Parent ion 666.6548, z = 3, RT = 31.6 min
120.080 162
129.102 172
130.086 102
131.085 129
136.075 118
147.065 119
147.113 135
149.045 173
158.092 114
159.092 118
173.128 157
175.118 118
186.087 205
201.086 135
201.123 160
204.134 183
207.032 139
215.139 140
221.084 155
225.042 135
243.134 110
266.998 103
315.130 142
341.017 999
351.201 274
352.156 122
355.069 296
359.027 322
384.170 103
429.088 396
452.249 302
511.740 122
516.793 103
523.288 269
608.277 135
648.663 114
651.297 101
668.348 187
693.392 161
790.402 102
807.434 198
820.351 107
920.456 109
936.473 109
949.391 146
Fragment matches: 147.113 [y1 +K], 204.134 [y2 +G], 351.201 [y3 +F], 452.249 [y4 +T], 523.288 [y5 +A], 693.392 [y7 +GI], 807.434 [y8 +N], 936.473 [y9 +E], 186.087 [b2 +NA], 315.130 [b3 +E], 820.351 [b8], 949.391 [b9 +E], 129.102 [y1-H2O], 130.086 [y1-NH3], 790.402 [y8-NH3], 158.092 [a2], 120.080 [immonium F]
Best hit: NAESM(+15.99)SLAEIENGIATFGK
Estimated probability: 0.99
Other candidates: none close
PTMs: oxidation on M5 | Monoisotopic mass: 1996.9412 Da | Matched intensity: 36% | Bond coverage: 12 of 18 | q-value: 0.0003 | Neutral mass: 1996.943 Da

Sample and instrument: Sample details: material: biological traces on historical clothing; extract: SDS-PAGE single band, trypsin digest. The protease here was trypsin. The spectra were recorded on Orbitrap Astral.